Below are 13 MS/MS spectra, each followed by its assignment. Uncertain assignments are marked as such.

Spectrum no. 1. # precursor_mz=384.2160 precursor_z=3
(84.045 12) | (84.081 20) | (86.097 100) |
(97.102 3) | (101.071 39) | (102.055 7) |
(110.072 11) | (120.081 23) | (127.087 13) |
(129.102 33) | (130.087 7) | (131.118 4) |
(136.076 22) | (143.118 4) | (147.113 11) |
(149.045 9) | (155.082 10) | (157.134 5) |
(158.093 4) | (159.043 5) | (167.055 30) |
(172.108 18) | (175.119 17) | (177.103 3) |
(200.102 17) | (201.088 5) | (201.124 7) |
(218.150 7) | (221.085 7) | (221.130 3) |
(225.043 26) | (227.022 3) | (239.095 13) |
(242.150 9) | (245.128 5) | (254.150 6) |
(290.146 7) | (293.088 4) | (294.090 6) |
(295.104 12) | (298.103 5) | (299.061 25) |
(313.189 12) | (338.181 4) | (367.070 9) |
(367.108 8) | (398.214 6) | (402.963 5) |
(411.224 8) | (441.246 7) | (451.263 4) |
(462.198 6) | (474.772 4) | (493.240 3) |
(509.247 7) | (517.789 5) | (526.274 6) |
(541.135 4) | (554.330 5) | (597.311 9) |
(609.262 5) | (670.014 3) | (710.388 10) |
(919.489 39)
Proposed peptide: (cam)-AALQLAQGGHK
Confidence: medium
Peak identities:
86.097 immonium L/I
101.071 a1
129.102 y1-18
84.081 immonium K-17
172.108 a2
200.102 b2
84.045 immonium Q-17
313.189 b3
147.113 y1
110.072 immonium H
710.388 y7
597.311 y6
441.246 b4
130.087 y1-17
509.247 y5-17
398.214 y4
526.274 y5
554.330 b5

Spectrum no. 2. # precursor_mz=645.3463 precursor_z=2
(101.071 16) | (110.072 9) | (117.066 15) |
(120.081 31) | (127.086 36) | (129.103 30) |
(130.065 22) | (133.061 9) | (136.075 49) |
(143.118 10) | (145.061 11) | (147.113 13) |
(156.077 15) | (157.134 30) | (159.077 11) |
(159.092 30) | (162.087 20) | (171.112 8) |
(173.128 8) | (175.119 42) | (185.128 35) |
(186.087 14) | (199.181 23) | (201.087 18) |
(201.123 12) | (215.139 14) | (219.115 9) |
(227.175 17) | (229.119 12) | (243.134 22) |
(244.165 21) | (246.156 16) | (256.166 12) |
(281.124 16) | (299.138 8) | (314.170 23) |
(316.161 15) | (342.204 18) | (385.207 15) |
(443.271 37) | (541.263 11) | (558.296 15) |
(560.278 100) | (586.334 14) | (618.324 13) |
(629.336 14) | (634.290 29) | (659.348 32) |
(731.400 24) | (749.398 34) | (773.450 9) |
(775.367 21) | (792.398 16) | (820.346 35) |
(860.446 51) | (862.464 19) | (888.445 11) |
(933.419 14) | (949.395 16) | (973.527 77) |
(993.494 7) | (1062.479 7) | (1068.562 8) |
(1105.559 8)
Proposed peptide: ALAELYADPK(carb)R
Confidence: fairly high
Peak identities:
136.075 immonium Y
175.119 y1
443.271 y3
185.128 b2
157.134 a2
314.170 internal LAE
775.367 y6-17
792.398 y6
385.207 b4
558.296 y4
629.336 y5
256.166 b3
1105.559 y9

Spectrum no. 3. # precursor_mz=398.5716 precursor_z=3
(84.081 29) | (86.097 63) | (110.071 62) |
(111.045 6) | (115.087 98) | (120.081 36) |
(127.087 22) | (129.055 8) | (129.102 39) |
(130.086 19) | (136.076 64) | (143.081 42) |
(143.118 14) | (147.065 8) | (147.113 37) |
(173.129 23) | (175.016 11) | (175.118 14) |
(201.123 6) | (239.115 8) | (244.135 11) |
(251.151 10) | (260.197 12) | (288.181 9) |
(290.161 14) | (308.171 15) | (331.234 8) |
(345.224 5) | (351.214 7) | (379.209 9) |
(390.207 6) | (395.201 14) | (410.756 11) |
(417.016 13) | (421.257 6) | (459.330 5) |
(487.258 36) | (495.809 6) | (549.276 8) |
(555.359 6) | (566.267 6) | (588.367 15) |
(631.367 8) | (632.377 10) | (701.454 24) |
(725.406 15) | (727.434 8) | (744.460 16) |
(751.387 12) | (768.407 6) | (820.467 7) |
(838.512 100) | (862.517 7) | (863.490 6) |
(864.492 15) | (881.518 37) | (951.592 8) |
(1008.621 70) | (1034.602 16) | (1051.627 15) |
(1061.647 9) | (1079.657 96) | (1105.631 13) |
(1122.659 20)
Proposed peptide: no confident match

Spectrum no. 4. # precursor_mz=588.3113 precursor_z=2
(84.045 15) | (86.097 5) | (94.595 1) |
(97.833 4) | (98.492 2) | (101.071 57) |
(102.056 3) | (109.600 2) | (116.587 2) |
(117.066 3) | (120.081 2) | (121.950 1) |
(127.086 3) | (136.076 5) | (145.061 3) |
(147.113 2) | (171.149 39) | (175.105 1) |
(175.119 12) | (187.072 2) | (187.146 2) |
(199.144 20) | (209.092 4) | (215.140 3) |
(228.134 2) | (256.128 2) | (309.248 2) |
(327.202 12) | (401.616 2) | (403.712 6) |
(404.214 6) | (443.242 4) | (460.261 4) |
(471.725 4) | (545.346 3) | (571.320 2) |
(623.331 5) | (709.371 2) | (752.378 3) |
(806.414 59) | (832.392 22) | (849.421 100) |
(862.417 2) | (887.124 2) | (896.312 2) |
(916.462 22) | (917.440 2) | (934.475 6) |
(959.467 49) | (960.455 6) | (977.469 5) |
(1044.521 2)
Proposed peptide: VVQPEYNK(carb)R
Confidence: fairly high
Peak identities:
849.421 y6
101.071 immonium Q
959.467 y7-18
171.149 a2
832.392 y6-17
199.144 b2
84.045 immonium E-18
175.119 y1
327.202 b3
960.455 y7-17
623.331 y4
136.076 immonium Y
977.469 y7
460.261 y3
102.056 immonium E
228.134 internal VQ

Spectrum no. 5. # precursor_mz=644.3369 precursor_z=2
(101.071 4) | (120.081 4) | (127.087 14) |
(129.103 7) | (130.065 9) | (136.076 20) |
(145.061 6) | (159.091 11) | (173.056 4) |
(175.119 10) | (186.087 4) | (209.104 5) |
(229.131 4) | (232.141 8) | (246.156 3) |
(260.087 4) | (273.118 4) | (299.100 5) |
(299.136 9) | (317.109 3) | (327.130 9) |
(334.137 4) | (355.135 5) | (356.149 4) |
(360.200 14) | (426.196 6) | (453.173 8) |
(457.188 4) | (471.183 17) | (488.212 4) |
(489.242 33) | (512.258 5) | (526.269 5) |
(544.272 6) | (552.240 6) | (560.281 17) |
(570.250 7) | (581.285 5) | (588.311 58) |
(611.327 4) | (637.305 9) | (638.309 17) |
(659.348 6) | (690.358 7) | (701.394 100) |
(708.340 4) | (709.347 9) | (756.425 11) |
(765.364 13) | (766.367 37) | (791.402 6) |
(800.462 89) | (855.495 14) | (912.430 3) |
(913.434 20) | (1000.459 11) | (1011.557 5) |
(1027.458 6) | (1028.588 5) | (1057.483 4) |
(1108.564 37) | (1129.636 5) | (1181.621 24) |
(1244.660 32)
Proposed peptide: DGSGK(carb)VIVEQGR
Confidence: fairly high
Peak identities:
701.394 y6
800.462 y7
588.311 y5
489.242 y4
471.183 b5-17
360.200 y3
175.119 y1
232.141 y2
570.250 b6-17
145.061 a2
1011.557 y9-17
299.100 b4-18
1028.588 y9
173.056 b2
186.087 internal QG
260.087 b3
488.212 b5
229.131 internal GK(carb)
101.071 immonium Q
317.109 b4

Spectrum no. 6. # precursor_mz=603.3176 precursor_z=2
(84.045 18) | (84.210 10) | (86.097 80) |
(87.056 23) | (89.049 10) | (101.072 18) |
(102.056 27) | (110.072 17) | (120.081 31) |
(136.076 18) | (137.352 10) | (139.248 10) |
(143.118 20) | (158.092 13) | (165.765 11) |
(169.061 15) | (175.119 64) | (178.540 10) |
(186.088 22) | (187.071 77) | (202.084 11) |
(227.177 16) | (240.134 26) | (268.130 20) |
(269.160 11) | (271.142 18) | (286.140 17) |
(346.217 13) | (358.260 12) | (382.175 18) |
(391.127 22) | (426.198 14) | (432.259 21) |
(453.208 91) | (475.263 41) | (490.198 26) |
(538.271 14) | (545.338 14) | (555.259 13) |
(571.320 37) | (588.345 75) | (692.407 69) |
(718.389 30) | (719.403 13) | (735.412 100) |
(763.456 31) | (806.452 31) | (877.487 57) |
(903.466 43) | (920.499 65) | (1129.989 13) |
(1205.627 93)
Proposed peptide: EGVNAFLEK(carb)R
Confidence: fairly high
Peak identities:
735.412 y5
1205.627 parent
453.208 b5-18
86.097 immonium L/I
187.071 b2
588.345 y4
920.499 y7
175.119 y1
903.466 y7-17
475.263 y3
571.320 y4-17
120.081 immonium F
806.452 y6
718.389 y5-17
102.056 a1
87.056 immonium N
186.088 internal NA
268.130 b3-18
382.175 b4-18
271.142 internal GVN
84.045 immonium E-18
286.140 b3
169.061 b2-18
158.092 y1-17
346.217 y2

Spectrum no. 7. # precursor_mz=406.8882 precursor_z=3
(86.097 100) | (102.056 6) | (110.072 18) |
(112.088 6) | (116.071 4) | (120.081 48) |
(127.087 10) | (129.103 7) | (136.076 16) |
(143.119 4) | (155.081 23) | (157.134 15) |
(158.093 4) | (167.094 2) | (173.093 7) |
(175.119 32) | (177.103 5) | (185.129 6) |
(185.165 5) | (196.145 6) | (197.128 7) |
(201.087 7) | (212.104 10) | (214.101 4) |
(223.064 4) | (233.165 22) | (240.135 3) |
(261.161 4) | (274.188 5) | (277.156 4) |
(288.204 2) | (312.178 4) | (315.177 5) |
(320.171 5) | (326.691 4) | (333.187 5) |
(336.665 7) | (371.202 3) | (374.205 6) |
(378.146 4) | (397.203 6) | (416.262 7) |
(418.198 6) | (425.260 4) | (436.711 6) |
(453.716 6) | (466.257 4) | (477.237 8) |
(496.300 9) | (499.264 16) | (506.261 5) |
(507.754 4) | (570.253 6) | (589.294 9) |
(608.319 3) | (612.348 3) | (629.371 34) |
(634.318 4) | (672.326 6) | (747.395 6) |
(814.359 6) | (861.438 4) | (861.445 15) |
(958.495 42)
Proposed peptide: FLPNLQH(cam)HR
Confidence: medium
Peak identities:
86.097 immonium L/I
120.081 immonium F
958.495 y7
175.119 y1
233.165 a2
110.072 immonium H
861.445 y6
212.104 internal PN
747.395 y5
374.205 y5^2+
112.088 immonium R-17
506.261 y3
320.171 y7^3+
261.161 b2
634.318 y4
158.093 y1-17
312.178 y2

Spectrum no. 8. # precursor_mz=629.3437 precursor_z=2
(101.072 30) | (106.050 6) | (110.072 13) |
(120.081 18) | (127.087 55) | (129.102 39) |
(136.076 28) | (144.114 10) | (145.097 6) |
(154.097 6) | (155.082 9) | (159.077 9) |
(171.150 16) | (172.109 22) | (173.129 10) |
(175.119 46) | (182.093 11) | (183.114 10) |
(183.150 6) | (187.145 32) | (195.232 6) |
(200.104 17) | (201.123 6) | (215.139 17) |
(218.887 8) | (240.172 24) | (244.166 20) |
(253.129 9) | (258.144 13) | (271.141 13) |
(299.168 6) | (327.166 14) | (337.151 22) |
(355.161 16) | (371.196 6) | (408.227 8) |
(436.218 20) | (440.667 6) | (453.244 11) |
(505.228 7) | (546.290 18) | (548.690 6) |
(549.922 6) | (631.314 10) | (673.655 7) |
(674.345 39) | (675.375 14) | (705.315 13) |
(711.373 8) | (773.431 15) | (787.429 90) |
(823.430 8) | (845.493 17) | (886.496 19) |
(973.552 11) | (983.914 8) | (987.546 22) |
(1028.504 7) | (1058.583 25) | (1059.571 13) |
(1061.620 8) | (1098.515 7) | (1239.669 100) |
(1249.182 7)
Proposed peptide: QAATVLQELER
Confidence: high
Peak identities:
787.429 y6
175.119 y1
674.345 y5
101.072 a1
1058.583 y9
172.109 a2
987.546 y8
886.496 y7
546.290 y4
200.104 b2
355.161 b4-17
271.141 b3
453.244 b5-18
182.093 b2-18
253.129 b3-18
823.430 b8-18

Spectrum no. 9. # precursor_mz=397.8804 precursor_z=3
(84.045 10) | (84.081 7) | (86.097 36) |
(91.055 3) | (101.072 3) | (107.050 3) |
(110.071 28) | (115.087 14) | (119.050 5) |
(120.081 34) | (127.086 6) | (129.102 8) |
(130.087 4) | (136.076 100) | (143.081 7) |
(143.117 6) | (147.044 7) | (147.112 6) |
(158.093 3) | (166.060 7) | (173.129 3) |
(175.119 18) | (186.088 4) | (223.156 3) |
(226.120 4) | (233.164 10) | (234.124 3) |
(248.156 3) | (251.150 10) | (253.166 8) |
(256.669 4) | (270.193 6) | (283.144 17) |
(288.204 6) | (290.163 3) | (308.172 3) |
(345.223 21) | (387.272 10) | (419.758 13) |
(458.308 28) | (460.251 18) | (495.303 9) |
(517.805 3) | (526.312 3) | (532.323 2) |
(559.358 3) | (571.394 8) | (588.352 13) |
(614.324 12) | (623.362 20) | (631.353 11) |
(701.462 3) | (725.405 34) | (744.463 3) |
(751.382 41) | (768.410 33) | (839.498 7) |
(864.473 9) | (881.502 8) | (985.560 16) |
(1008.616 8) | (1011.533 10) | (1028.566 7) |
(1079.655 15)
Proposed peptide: YFIHK(carb)DGIR
Confidence: fairly high
Peak identities:
136.076 immonium Y
751.382 y6-17
86.097 immonium L/I
120.081 immonium F
768.410 y6
110.071 immonium H
345.223 y3
460.251 y4
175.119 y1
283.144 a2
614.324 y5-17
631.353 y5
251.150 internal IH
1011.533 y8-17
864.473 y7-17
881.502 y7
1028.566 y8
288.204 y2
270.193 y2-18
223.156 internal IH-28
158.093 y1-17

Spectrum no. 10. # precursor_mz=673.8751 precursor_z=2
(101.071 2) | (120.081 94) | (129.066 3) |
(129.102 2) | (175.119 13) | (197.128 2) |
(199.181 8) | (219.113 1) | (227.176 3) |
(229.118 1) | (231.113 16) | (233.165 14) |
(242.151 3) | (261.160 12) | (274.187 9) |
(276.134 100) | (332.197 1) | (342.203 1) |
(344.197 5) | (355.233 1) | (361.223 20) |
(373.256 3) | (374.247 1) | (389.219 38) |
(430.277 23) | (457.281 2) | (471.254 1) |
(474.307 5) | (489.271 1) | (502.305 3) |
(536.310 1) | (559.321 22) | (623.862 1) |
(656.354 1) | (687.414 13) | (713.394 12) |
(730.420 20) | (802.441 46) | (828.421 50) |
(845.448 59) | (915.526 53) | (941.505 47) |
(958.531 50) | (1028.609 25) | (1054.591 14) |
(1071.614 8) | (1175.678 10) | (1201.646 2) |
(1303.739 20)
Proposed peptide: GAFLIDK(carb)EGVVR
Confidence: fairly high
Peak identities:
276.134 b3
120.081 immonium F
845.448 y7
958.531 y8
828.421 y7-17
941.505 y8-17
389.219 b4
430.277 y4
559.321 y5
361.223 a4
730.420 y6
233.165 internal FL-28
1054.591 y9-17
175.119 y1
713.394 y6-17
261.160 internal FL
274.187 y2
1071.614 y9
199.181 internal LI-28
474.307 a5
227.176 internal LI
373.256 y3
502.305 b5
129.066 b2
101.071 a2
229.118 internal ID
219.113 internal AF
489.271 internal FLID
536.310 y9^2+
342.203 internal LID
471.254 y8-17^2+
332.197 internal AFL

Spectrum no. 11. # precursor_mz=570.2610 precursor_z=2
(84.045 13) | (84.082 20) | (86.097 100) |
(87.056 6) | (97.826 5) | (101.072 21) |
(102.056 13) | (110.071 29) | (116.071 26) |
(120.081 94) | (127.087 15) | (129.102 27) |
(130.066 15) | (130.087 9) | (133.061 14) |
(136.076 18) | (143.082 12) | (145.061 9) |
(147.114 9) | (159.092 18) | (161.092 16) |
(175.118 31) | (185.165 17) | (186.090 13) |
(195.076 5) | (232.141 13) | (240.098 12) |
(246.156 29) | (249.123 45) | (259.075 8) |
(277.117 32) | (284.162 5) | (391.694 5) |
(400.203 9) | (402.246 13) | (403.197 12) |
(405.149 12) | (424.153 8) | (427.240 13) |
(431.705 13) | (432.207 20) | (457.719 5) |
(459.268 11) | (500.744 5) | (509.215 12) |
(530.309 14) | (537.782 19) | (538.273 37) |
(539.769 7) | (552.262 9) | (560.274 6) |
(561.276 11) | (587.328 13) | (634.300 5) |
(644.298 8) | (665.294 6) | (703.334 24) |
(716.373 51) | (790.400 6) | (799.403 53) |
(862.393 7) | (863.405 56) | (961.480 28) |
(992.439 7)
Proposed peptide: FEM(ox)E(cam)QNLR
Confidence: medium
Peak identities:
86.097 immonium L/I
120.081 immonium F
863.405 y6
799.403 y6-64
716.373 y5
249.123 a2
277.117 b2
175.118 y1
101.072 immonium Q
432.207 y6^2+
530.309 y4
402.246 y3
84.045 immonium E-18
102.056 immonium E
400.203 y6-64^2+
424.153 b3
992.439 y7
87.056 immonium N

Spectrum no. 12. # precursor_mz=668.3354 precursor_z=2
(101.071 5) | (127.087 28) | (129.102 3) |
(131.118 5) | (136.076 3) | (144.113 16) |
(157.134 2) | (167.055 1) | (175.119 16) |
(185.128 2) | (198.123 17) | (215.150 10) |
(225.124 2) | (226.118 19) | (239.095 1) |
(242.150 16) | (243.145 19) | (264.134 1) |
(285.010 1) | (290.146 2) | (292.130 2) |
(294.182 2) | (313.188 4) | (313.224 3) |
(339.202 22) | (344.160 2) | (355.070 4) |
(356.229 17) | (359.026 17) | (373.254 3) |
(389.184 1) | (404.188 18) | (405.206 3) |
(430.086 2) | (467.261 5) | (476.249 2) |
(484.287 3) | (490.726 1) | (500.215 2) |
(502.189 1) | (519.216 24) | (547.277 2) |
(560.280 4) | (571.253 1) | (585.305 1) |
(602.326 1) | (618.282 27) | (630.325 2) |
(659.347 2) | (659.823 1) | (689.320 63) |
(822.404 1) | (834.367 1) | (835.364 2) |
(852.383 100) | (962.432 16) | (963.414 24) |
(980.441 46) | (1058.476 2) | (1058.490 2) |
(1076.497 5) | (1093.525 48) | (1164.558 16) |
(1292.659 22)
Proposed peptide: K(carb)ALQYAVDNDR
Confidence: fairly high
Peak identities:
852.383 y7
689.320 y6
1093.525 y9
980.441 y8
618.282 y5
519.216 y4
963.414 y8-17
339.202 b3-17
226.118 b2-17
243.145 b2
404.188 y3
356.229 b3
175.119 y1
1164.558 y10
144.113 a1
962.432 y8-18
242.150 internal LQ
215.150 a2
101.071 immonium Q
467.261 b4-17
1076.497 y9-17
313.188 internal ALQ
484.287 b4
136.076 immonium Y
630.325 b5-17
185.128 internal AL
292.130 internal QY
290.146 y2
476.249 internal ALQY
835.364 y7-17
157.134 internal AL-28
264.134 internal QY-28
490.726 y8^2+
659.823 parent-17^2+
834.367 y7-18
502.189 y4-17

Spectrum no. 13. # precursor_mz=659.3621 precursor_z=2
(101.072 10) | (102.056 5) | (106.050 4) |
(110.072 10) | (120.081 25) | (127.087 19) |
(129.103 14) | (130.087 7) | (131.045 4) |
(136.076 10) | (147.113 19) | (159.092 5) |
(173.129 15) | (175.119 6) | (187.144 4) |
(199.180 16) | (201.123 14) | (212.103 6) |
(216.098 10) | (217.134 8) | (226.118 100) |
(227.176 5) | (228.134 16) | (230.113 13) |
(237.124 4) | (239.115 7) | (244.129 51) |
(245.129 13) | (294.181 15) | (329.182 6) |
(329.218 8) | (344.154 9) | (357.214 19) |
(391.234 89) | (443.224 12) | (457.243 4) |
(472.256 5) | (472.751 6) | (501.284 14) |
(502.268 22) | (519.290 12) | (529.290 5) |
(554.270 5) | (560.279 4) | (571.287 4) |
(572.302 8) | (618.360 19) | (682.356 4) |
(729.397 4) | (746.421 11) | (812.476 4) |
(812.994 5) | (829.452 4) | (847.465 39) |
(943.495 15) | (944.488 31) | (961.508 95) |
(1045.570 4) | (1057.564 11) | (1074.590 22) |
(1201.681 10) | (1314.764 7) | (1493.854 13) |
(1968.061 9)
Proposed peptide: (carb)-SLINTQVQPFK
Confidence: fairly high
Peak identities:
226.118 b2-18
961.508 y8
391.234 y3
244.129 b2
847.465 y7
944.488 y8-17
120.081 immonium F
1074.590 y9
502.268 y4-17
147.113 y1
618.360 y5
357.214 b3
199.180 internal LI-28
228.134 internal IN
943.495 y8-18
294.181 y2
501.284 y4-18
129.103 y1-18
230.113 internal TQ
245.129 internal PF
519.290 y4
443.224 internal NTQV
1057.564 y9-17
746.421 y6
101.072 immonium Q
216.098 internal NT
344.154 internal NTQ
217.134 internal PF-28
329.218 a3
572.302 b5
130.087 y1-17
329.182 internal INT
212.103 internal TQ-18
227.176 internal LI
529.290 y9-17^2+
472.256 y8-18^2+
457.243 internal INTQ
682.356 b6-18
729.397 y6-17
131.045 b1
829.452 y7-18

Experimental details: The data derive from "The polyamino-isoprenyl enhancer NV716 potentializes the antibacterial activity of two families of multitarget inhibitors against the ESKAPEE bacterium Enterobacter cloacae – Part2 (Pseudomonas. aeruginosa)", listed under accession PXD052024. Sample from Pseudomonas aeruginosa BWHPSA046. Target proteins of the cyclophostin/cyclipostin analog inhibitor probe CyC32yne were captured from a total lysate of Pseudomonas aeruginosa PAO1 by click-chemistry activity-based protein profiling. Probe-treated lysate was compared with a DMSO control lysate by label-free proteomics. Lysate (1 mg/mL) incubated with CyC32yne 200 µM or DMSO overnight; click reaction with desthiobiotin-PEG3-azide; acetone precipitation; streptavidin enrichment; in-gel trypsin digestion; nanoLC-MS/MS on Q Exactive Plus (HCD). Enzyme: trypsin. Analysis was carried out on Q Exactive Plus. Fragments with a clear isotope pattern were recalculated as singly charged ions.